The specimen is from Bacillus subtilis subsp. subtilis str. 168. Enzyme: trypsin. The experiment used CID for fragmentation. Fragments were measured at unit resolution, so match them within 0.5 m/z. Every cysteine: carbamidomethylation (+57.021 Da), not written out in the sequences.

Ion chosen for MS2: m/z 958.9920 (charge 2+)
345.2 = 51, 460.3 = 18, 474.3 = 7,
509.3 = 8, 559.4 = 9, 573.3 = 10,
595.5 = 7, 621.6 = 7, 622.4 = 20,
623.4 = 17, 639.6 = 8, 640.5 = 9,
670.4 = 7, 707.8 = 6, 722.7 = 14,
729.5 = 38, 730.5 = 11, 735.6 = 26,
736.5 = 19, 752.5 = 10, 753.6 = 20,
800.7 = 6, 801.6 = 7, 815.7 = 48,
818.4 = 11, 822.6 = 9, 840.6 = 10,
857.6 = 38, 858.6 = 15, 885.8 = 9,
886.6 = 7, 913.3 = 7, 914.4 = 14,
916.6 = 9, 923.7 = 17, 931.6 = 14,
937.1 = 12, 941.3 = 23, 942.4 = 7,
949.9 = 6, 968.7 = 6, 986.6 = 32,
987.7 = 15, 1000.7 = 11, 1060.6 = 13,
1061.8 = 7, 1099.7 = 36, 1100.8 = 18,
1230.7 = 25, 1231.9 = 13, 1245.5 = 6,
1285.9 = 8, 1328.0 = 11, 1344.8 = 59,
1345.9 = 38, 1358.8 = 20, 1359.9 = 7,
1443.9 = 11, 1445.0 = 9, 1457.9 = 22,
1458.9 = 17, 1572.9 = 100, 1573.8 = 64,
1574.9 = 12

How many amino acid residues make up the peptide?
A total of 17 residues.

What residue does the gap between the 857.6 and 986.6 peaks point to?
The separation is 129.0, consistent with glutamate (E) at residue mass 129.0.

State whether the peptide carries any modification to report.
No, none.

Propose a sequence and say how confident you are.
TGEWVNMIEKGIVDPTK (prob. 99%)

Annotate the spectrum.
y3 = 345.2, y4 = 460.3, b4 = 474.3, y5 = 559.4, b5 = 573.3, b6-NH3 = 670.4, y13^2+ = 722.7, y7 = 729.5, y7 13C = 730.5, b7-NH3 = 801.6, y14^2+ = 815.7, b7 = 818.4, y8-NH3 = 840.6, y8 = 857.6, y8 13C = 858.6, b8-NH3 = 914.4, b8 = 931.6, y9-H2O = 968.7, y9 = 986.6, y9 13C = 987.7, b9 = 1060.6, b9 13C = 1061.8, y10 = 1099.7, y10 13C = 1100.8, y11 = 1230.7, y11 13C = 1231.9, y12 = 1344.8, y12 13C = 1345.9, b12 = 1358.8, b12 13C = 1359.9, y13 = 1443.9, y13 13C = 1445.0, b13 = 1457.9, b13 13C = 1458.9, b14 = 1572.9, b14 13C = 1573.8

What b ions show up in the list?
b4, b5, b7, b8, b9, b12, b13 and b14.

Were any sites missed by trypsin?
After K10; 1 in total.

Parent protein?
Chaperonin GroEL (groEL, P28598), residues 479 to 495.